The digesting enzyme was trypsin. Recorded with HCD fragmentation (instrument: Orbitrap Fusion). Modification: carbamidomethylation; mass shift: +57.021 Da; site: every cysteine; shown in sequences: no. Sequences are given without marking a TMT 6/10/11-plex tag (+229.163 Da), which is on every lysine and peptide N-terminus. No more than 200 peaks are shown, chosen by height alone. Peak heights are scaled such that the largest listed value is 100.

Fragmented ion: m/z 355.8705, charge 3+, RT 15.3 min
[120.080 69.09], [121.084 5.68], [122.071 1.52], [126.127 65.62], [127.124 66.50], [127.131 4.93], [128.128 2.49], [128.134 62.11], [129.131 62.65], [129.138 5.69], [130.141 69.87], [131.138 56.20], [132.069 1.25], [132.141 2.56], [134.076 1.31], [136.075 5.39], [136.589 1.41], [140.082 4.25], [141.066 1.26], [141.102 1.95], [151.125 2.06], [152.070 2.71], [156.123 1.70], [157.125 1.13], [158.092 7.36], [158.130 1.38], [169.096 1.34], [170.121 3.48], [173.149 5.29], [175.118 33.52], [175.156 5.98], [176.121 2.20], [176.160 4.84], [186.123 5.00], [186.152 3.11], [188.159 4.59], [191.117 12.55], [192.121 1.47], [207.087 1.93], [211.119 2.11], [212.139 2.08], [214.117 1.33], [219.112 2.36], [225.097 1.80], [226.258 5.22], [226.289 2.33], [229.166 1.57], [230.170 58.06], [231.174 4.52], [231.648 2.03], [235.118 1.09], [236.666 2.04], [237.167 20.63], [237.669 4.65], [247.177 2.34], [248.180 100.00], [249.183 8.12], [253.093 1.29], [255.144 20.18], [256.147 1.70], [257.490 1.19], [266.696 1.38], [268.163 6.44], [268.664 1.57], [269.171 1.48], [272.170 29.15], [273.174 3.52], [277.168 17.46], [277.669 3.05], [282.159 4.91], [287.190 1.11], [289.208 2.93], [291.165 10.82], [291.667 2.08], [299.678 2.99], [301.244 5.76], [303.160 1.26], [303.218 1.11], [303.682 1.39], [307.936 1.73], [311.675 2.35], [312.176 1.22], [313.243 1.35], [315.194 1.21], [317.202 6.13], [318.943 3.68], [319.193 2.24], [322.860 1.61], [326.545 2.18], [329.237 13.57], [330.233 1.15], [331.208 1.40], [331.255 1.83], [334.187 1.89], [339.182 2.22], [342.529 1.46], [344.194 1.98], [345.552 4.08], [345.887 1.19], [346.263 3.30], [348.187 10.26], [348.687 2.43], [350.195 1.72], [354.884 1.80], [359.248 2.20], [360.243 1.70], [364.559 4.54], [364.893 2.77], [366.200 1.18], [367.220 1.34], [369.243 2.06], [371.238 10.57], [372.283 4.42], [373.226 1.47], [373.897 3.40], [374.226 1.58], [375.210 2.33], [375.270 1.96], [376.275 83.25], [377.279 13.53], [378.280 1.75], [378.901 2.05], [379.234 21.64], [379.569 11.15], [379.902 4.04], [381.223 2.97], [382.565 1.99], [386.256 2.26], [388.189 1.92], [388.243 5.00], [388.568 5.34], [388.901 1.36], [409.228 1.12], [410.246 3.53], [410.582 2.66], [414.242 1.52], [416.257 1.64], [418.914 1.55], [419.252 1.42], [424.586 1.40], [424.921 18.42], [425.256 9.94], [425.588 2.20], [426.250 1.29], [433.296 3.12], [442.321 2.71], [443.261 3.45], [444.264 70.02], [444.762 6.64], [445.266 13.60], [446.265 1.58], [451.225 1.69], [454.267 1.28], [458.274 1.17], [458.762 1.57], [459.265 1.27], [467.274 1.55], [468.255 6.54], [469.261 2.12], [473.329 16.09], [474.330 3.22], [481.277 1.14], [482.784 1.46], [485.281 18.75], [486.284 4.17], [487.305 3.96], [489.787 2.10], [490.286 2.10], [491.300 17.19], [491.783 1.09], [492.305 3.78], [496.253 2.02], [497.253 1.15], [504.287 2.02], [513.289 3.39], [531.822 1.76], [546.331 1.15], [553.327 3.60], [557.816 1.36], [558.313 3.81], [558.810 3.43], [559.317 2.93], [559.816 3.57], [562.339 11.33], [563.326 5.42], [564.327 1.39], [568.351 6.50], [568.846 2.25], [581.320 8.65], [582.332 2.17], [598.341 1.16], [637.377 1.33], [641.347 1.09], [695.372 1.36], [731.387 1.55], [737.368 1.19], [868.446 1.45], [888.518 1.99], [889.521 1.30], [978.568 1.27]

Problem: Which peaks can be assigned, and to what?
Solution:
y1 175.118
y2 272.170
y2++ 136.589
y3 371.238
y3++ 186.123
y4 485.281
y5++ 311.675
y6 737.368
b1 329.237
b2 444.264
b3 581.320
b3++ 291.165
b4++ 348.187
y1-NH3 158.092
y2-NH3 255.144
y4-H2O 467.274
y4-NH3 468.255
y5-NH3++ 303.160
b2-H2O 426.250
b3-H2O++ 282.159
b4-H2O++ 339.182
a1 301.244
a3 553.327
p-NH3+++ 350.195
tag ion 230.170
reporter ion 126.127
reporter ion 127.124
reporter ion 127.131
reporter ion 128.128
reporter ion 128.134
reporter ion 129.131
reporter ion 129.138
reporter ion 130.141
reporter ion 131.138
reporter ion 13C 132.141
y1 13C 176.121
tag ion 13C 231.174
y2-NH3 13C 256.147
y2 13C 273.174
b3++ 13C 291.667
y5++ 13C 312.176
b4++ 13C 348.687
b2 13C 445.266
y4-NH3 13C 469.261
y4 13C 486.284

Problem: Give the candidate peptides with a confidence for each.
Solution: VDHNVPR
Match confidence: 99%
Runners-up: none close

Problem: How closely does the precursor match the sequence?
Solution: The mass error is -3.1 ppm, as the calculated m/z is 355.8716.

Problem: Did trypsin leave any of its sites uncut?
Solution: It has none.

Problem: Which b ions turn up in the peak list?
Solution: b1, b2, b3 and b4.

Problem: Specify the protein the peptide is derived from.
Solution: Zinc finger protein 654 (ZNF654, Q8IZM8), residues 538 to 544.